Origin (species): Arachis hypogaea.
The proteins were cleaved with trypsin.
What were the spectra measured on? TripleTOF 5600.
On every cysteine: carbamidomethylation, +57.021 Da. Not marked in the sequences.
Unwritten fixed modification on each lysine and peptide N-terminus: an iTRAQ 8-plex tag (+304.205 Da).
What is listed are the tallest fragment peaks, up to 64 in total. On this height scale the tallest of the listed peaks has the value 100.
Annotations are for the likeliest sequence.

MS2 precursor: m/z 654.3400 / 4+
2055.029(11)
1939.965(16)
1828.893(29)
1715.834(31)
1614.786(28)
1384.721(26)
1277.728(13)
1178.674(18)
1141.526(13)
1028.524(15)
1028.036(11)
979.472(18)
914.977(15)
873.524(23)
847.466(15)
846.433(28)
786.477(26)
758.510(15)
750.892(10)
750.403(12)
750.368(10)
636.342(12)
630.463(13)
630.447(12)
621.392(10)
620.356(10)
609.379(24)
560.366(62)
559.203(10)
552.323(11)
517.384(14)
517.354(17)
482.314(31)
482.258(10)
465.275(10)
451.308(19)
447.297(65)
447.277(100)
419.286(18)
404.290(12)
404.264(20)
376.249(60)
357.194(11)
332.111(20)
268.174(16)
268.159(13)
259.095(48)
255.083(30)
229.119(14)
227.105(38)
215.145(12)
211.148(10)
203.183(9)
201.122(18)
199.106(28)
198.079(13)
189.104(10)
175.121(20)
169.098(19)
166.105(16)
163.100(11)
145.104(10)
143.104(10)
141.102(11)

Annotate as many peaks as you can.
y(1) +R = 175.121 | y(4) +PPL = 482.314 | y(10)^2+ = 636.342 | y(11) +L = 1384.721 | y(12)^2+ +D = 750.403 | y(13) +D = 1614.786 | y(14) +T = 1715.834 | y(15)^2+ +L = 914.977 | y(16)^2+ +E = 979.472 | y(17) +P = 2055.029 | y(17)^2+ = 1028.036 | b(1) +A = 376.249 | b(2) +A = 447.297 | b(3) +L = 560.366 | b(5) +PE = 786.477 | y(4)-NH3 = 465.275 | y(5)-NH3 = 621.392 | y(16)-H2O = 1939.965 | a(2) = 419.286 | internal TDD = 332.111 | internal MRPP = 482.258

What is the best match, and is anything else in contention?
{"AALPELTDDLLEEMMRPPLR": 0.99}

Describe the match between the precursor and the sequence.
The calculated value is m/z 654.3526, and the resulting error is -19.3 ppm.